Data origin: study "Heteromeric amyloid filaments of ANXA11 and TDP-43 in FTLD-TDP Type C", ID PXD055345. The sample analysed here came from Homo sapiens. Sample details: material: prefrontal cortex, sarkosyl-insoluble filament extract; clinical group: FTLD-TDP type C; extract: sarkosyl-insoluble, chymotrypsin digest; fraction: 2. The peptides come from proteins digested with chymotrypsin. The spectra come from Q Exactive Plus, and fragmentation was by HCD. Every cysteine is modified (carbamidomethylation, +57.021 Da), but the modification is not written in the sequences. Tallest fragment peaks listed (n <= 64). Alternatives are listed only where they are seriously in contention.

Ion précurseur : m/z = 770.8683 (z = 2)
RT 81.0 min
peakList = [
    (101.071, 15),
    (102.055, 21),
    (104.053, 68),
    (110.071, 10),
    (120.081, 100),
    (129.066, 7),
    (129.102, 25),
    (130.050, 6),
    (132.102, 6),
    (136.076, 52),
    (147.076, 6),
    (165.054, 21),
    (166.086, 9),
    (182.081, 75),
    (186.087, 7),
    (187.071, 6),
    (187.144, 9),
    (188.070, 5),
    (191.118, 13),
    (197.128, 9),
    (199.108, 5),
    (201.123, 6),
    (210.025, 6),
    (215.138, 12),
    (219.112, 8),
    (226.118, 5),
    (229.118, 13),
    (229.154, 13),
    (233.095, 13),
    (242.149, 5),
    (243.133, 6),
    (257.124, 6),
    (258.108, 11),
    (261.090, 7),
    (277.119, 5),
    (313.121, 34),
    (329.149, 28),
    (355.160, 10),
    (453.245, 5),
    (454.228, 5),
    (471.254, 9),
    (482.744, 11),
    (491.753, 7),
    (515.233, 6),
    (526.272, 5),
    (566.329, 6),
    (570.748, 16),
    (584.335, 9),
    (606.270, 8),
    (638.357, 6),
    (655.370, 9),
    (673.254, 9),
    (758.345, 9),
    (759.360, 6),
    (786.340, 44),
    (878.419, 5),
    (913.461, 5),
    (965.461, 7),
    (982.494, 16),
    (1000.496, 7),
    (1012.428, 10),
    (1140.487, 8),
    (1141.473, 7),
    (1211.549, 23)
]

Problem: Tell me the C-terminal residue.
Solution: Tyrosine, Y.

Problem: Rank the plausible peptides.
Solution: LTAGQLAGNSSVEMY (confidence 99%)

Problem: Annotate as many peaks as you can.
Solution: imm(Q) 101.071 | imm(E) 102.055 | imm(M) 104.053 | imm(Y) 136.076 | y1+ 182.081 | a2+ 187.144 | b2-H2O+ 197.128 | b2+ 215.138 | internal LAG 242.149 | internal AGQ 257.124 | y2+ 313.121 | b5-H2O+ 453.245 | b5-NH3+ 454.228 | b5+ 471.254 | b6-H2O+ 566.329 | b6+ 584.335 | b7-NH3+ 638.357 | b7+ 655.370 | b10+ 913.461 | b11-H2O+ 982.494 | b11+ 1000.496
Further peaks fit a co-eluting peptide: AGEYDHLPEQAFY/2 at m/z 770.34, with b2+ 129.066 | b3+ 258.108 | y2+ 329.149 | b6+ 673.254 | b7+ 786.340 | b9+ 1012.428 | b10+ 1140.487